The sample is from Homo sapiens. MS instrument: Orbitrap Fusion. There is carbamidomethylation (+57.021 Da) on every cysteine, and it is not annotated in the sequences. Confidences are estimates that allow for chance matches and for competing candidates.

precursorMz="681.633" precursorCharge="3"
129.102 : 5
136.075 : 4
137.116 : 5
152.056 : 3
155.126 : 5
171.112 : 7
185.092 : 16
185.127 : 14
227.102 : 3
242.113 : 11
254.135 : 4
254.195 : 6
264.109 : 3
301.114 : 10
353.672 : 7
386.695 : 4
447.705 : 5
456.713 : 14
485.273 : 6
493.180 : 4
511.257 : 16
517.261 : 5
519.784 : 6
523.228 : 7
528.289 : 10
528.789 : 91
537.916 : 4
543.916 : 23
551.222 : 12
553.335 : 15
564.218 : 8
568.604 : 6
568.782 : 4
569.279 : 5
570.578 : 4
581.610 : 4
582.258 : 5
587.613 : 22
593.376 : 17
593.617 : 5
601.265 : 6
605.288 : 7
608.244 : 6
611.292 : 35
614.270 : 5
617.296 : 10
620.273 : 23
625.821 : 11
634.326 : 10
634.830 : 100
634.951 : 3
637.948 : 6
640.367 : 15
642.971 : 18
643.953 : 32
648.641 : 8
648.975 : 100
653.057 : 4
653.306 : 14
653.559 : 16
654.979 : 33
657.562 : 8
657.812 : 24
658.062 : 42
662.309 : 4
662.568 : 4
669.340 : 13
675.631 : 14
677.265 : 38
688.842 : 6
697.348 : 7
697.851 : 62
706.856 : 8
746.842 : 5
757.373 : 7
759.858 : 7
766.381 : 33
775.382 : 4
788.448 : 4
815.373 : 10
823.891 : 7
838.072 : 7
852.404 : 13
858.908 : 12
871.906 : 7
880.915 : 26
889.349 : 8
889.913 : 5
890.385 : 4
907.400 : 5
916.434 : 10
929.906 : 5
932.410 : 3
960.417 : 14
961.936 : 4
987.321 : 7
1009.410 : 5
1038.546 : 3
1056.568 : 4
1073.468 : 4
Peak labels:
136.075	immonium Y
185.092	b2+
185.127	y1+
242.113	b3+
301.114	internal-AGGD
485.273	y8++
519.784	y9-H2O++
523.228	a6+
528.789	y9++
551.222	b6+
553.335	y5+
601.265	y16+++
608.244	b7+
620.273	y17+++
625.821	y11-H2O++
634.830	y11++
640.367	y6+
643.953	y18+++
648.975	p-H3PO4+++
669.340	y12-H3PO4++
675.631	p-H2O+++
677.265	b8-H3PO4+
697.851	y13-H3PO4++
746.842	y13++
766.381	y14-H3PO4++
815.373	y14++
823.891	y15-H3PO4++
852.404	y16-H3PO4++
889.349	b10-H3PO4+
916.434	y18-H3PO4++
987.321	b10+
1056.568	y9+
Possible identities:
1) [Acetyl]-AAGGDHGS[Phospho]PDSYR[Label:13C(6)15N(4)]SPLASR[Label:13C(6)15N(4)] 99%
Modified residues: acetylation on the N-terminus, phosphorylation on S8, a heavy SILAC label on R13 and a heavy SILAC label on R19
Chemical formula: C68[13C]12H124N19[15N]8O33P
Monoisotopic mass: 2041.8758 Da
Intensity explained: 54%
Cleavages seen: 12 of 18
Taxon: Homo sapiens
Measured neutral mass: 2041.877 Da
Stretches of unproven order: G4-D5, P9-D10, Y12-R13, P15-S18